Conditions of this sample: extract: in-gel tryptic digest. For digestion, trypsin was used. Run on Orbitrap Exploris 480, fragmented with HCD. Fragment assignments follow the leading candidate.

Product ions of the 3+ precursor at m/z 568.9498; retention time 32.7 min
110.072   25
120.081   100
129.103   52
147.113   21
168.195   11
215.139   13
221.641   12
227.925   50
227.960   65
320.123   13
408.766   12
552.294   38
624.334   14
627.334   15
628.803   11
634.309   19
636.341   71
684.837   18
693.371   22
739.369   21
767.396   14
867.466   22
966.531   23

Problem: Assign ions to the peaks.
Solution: [(147.113, "y1"), (624.334, "y6"), (739.369, "y7"), (867.466, "y8"), (966.531, "y9"), (552.294, "y10^2+"), (636.341, "y12^2+"), (693.371, "y13^2+"), (320.123, "b3"), (129.103, "y1-18"), (627.334, "y12-18^2+"), (684.837, "y13-17^2+"), (110.072, "imm. H"), (120.081, "imm. F")]

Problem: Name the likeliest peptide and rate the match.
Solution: DGFNPAHVKDGLYGSK (prob. 0.99)

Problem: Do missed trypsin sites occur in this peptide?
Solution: The missed-cleavage count is 1, with no cut after K9.

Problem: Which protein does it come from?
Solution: Methanethiol oxidase (GW7_10561, G5AK02, Heterocephalus glaber), residues 234 to 249 (not unique: other genes encoding it, 1).

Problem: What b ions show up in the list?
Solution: b3.

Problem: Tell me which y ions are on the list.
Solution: y1, y6, y7, y8, y9, y10, y12 and y13.